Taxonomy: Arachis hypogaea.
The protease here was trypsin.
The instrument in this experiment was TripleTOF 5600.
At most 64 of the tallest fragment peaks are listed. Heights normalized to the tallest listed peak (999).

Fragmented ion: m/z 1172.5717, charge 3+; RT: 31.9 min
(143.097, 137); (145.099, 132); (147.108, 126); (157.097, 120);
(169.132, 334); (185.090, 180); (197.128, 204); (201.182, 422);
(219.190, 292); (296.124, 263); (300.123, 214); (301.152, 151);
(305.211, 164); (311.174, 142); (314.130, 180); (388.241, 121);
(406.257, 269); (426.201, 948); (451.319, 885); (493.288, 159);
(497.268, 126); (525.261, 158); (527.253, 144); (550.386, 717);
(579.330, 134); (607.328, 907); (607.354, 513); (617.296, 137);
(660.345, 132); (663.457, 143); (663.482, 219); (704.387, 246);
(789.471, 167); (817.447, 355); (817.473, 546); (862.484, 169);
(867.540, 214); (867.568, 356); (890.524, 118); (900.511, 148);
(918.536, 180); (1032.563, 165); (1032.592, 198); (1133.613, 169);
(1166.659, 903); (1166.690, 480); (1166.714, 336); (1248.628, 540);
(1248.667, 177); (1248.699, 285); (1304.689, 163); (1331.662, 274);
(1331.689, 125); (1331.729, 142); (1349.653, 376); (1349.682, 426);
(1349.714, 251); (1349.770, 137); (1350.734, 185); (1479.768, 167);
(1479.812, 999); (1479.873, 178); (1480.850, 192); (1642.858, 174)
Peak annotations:
VG internal 157.097
PV-CO internal 169.132
PS internal 185.090
PV internal 197.128
whole tag 305.211
b1+ 406.257
PVGGD internal 426.201
y1+ 451.319
b2+ 493.288
y2+ 550.386
a3+ 579.330
b3+ 607.328
PSDGFI internal 617.296
y3+ 663.482
b4+ 704.387
a5+ 789.471
b5+ 817.473
y5+ 867.568
a6+ 890.524
b6-H2O+ 900.511
b6+ 918.536
b7+ 1032.563
b8+ 1133.613
y8+ 1166.659
b9+ 1248.628
b10-H2O+ 1331.662
b10+ 1349.682
y11+ 1479.812
y12+ 1642.858
Top hit: [+304.2054]-TSNPITNTDTPVGGDVYPSEPSDGFIVK[+304.2054]
ID confidence: firm
Modifications: an iTRAQ 8-plex tag on the N-terminus and an iTRAQ 8-plex tag on K28
Formula: C141[13C]14H243N37[15N]2O53
Precursor error: -28.3 ppm
Bond coverage: 17 of 27
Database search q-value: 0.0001
Observed mass: 3514.693 Da
Stretches of unproven order: P11-V16, P18-E20, P21-D23, G24-F25